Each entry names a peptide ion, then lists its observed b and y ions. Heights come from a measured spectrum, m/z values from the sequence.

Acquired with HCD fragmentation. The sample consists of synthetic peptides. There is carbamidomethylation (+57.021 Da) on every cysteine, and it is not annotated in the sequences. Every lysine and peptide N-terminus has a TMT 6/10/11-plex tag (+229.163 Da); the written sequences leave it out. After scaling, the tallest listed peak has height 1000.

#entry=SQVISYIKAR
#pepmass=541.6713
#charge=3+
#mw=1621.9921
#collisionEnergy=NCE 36
m/z | rel. int. | label
175.119 | 850 | y1
246.156 | 90 | y2
302.211 | 50 | y3++
317.202 | 190 | b1
358.753 | 100 | y4++
440.284 | 100 | y5++
445.261 | 650 | b2
483.800 | 170 | y6++
540.342 | 190 | y7++
544.329 | 1000 | b3
589.877 | 170 | y8++
603.414 | 120 | y3
653.906 | 220 | y9++
657.413 | 250 | b4
689.429 | 460 | b8++
724.948 | 530 | b9++
744.445 | 260 | b5
879.561 | 60 | y5
907.509 | 100 | b6
966.593 | 210 | y6
1020.593 | 40 | b7
1079.677 | 90 | y7
1178.746 | 40 | y8

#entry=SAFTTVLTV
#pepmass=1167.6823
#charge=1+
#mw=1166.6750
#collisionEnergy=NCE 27
m/z | rel. int. | label
317.202 | 50 | b1
388.239 | 100 | b2
535.308 | 180 | b3
636.355 | 230 | b4
737.403 | 400 | b5
836.472 | 1000 | b6
949.556 | 980 | b7
1050.603 | 460 | b8

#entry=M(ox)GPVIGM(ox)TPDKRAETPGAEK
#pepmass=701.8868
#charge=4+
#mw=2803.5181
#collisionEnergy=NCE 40
m/z | rel. int. | label
365.718 | 150 | y5++
376.276 | 280 | y1
377.206 | 120 | b1
434.227 | 150 | b2
505.318 | 150 | y2
515.644 | 1000 | y10+++
553.986 | 30 | y11+++
576.355 | 110 | y3
586.337 | 650 | y12+++
594.333 | 70 | y9++
620.019 | 90 | y13+++
630.348 | 240 | b4
633.377 | 270 | y4
688.038 | 40 | y15+++
730.430 | 710 | y5
743.432 | 60 | b5
772.962 | 260 | y10++
791.107 | 50 | y18+++
800.454 | 180 | b6
810.114 | 80 | y19+++
830.475 | 40 | y11++
831.477 | 190 | y6
879.002 | 300 | y12++
929.525 | 60 | y13++
960.520 | 60 | y7
1031.557 | 140 | y8

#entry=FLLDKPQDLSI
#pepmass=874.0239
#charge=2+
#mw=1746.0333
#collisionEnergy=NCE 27
m/z | rel. int. | label
377.239 | 120 | b1
490.323 | 90 | b2
538.349 | 130 | b5++
586.876 | 10 | b6++
603.407 | 80 | b3
650.905 | 80 | b7++
672.356 | 100 | y6
708.419 | 1000 | b8++
718.434 | 440 | b4
764.961 | 420 | b9++
808.477 | 350 | b10++
1029.614 | 290 | y7
1075.692 | 60 | b5
1144.641 | 50 | y8
1257.725 | 40 | y9
1370.809 | 40 | y10

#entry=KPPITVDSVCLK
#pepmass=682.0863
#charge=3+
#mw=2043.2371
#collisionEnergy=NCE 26
m/z | rel. int. | label
376.276 | 333 | y1
498.336 | 333 | b5++
547.871 | 333 | b6++
605.384 | 667 | b7++
648.900 | 333 | b8++
649.390 | 1000 | y3
698.434 | 667 | b9++
729.415 | 333 | y11++
835.491 | 333 | y5

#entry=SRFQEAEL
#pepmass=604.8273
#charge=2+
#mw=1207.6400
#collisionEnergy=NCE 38
m/z | rel. int. | label
132.102 | 190 | y1
332.182 | 40 | y3
374.719 | 150 | b4++
439.240 | 780 | b5++
473.303 | 80 | b2
474.759 | 560 | b6++
539.280 | 1000 | b7++
620.372 | 180 | b3
748.430 | 70 | b4
877.473 | 190 | b5
892.452 | 70 | y7
948.510 | 100 | b6
1077.553 | 100 | b7

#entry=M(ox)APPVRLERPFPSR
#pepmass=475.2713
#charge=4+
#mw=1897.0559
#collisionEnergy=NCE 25
m/z | rel. int. | label
175.119 | 200 | y1
302.166 | 200 | y5++
359.204 | 800 | y3
377.206 | 100 | b1
380.217 | 200 | y6++
432.587 | 1000 | b9+++
448.243 | 500 | b2
449.263 | 200 | b6++
484.281 | 300 | y12+++
501.280 | 300 | y8++
507.960 | 400 | y13+++
513.960 | 100 | b11+++
570.326 | 200 | b8++
575.322 | 300 | b13+++
603.325 | 800 | y5
648.376 | 100 | b9++

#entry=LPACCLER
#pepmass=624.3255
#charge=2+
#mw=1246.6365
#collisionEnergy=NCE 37
m/z | rel. int. | label
175.119 | 330 | y1
304.162 | 20 | y2
343.254 | 470 | b1
417.246 | 20 | y3
440.307 | 10 | b2
453.202 | 40 | y7++
511.344 | 100 | b3
577.276 | 40 | y4
671.375 | 100 | b4
737.307 | 50 | y5
808.344 | 70 | y6
831.405 | 120 | b5
905.397 | 1000 | y7
944.490 | 40 | b6
1073.532 | 90 | b7

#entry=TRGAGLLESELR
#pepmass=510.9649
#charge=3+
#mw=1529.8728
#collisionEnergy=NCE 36
m/z | rel. int. | label
175.119 | 420 | y1
244.163 | 70 | b2++
272.674 | 10 | b3++
288.203 | 850 | y2
308.192 | 20 | b4++
336.703 | 70 | b5++
393.245 | 110 | b6++
417.246 | 40 | y3
449.787 | 160 | b7++
504.278 | 350 | y4
514.309 | 490 | b8++
544.340 | 40 | b3
557.825 | 470 | b9++
600.838 | 20 | y11++
622.346 | 1000 | b10++
633.320 | 400 | y5
672.399 | 20 | b5
678.888 | 140 | b11++
746.404 | 270 | y6
785.483 | 70 | b6
859.488 | 50 | y7
898.567 | 20 | b7
916.510 | 40 | y8
1027.610 | 50 | b8
1044.568 | 70 | y10
1114.642 | 20 | b9
1243.684 | 40 | b10

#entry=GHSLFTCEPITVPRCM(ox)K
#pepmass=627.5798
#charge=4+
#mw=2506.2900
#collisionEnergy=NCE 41
m/z | rel. int. | label
212.629 | 288 | b2++
256.145 | 678 | b3++
287.192 | 136 | b1
312.687 | 441 | b4++
376.276 | 102 | y1
386.221 | 186 | b5++
420.225 | 17 | y4++
424.251 | 593 | b2
436.745 | 288 | b6++
468.751 | 102 | y5++
511.283 | 1000 | b3
516.760 | 34 | b7++
518.286 | 51 | y6++
523.311 | 17 | y2
568.810 | 305 | y7++
624.367 | 695 | b4
673.878 | 305 | y9++
738.399 | 34 | y10++
771.435 | 203 | b5
786.408 | 186 | b12++
818.415 | 34 | y11++
868.938 | 34 | y12++
872.483 | 153 | b6
936.496 | 34 | y5

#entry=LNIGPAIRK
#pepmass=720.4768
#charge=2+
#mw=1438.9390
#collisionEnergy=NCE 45
m/z | rel. int. | label
343.254 | 590 | b1
376.276 | 730 | y1
457.297 | 1000 | b2
532.377 | 50 | y2
570.381 | 220 | b3
627.403 | 330 | b4
724.456 | 50 | b5
795.493 | 180 | b6
813.551 | 80 | y5
870.572 | 260 | y6
908.577 | 70 | b7
983.656 | 130 | y7
1064.678 | 50 | b8
1097.699 | 180 | y8

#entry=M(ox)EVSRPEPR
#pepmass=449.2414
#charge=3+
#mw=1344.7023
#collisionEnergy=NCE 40
m/z | rel. int. | label
175.119 | 460 | y1
249.637 | 120 | y4++
272.172 | 1000 | y2
327.688 | 80 | y5++
371.204 | 40 | y6++
377.206 | 60 | b1
401.214 | 70 | y3
420.738 | 170 | y7++
485.259 | 180 | y8++
498.267 | 740 | y4
537.776 | 10 | b7++
586.303 | 10 | b8++
605.317 | 20 | b3
741.400 | 20 | y6
969.511 | 30 | y8

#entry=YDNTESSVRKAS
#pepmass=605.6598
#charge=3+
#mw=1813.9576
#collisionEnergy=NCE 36
m/z | rel. int. | label
177.087 | 15 | y2
345.727 | 15 | y4++
393.234 | 164 | b1
395.261 | 60 | y5++
438.777 | 75 | y6++
482.293 | 1000 | y7++
508.260 | 507 | b2
534.345 | 269 | y3
546.814 | 30 | y8++
597.338 | 45 | y9++
622.303 | 194 | b3
641.317 | 60 | b9++
654.359 | 522 | y10++
711.873 | 134 | y11++
723.351 | 209 | b4
852.394 | 328 | b5
939.426 | 75 | b6
963.578 | 15 | y7
1026.458 | 60 | b7
1125.526 | 30 | b8